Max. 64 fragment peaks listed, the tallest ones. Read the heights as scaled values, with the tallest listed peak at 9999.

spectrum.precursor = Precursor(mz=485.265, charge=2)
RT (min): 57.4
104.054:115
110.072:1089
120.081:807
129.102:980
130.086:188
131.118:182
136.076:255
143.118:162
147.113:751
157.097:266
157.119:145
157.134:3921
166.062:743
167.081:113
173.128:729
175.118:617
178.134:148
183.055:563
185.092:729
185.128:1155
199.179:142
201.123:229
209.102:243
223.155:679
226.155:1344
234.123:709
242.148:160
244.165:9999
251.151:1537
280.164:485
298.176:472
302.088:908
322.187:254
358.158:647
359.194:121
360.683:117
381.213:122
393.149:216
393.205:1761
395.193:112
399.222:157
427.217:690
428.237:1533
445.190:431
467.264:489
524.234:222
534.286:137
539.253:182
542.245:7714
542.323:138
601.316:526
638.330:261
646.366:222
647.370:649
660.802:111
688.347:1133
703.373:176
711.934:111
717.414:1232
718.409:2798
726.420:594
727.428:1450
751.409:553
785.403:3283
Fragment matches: 147.113 y1 +K, 244.165 y2 +P, 359.194 y3 +D, 601.316 y5 +LE, 688.347 y6 +S, 785.403 y7 +P, 393.205 y7++, 185.128 b2 +AL, 129.102 y1-H2O, 130.086 y1-NH3, 226.155 y2-H2O, 157.134 a2, 280.164 internal-LPS-H2O, 298.176 internal-LPS, 358.158 internal-LED, 427.217 internal-PSLE, 445.190 internal-SLED, 542.245 internal-PSLED
Best match: ALPSLEDPK (prob. 0.99)
Elemental formula: C43H72N10O15
Intensity explained: 61%
Cleavages seen: 6 of 8
Source protein: Carbohydrate kinase PfkB domain-containing protein (BSQ49_12375, A0A3Q8CAV6)
Species: Liquorilactobacillus hordei
Precursor neutral mass: 968.515 Da

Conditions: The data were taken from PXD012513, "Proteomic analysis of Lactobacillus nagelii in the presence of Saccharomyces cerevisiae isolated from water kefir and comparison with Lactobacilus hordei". Experimental condition: organism: Liquorilactobacillus hordei; strain: TMW 1.1822; material: whole culture cells; treatment: none (single culture); time: 10 hour; medium: water kefir medium. enzyme=trypsin. Instrument: Q Exactive HF, HCD.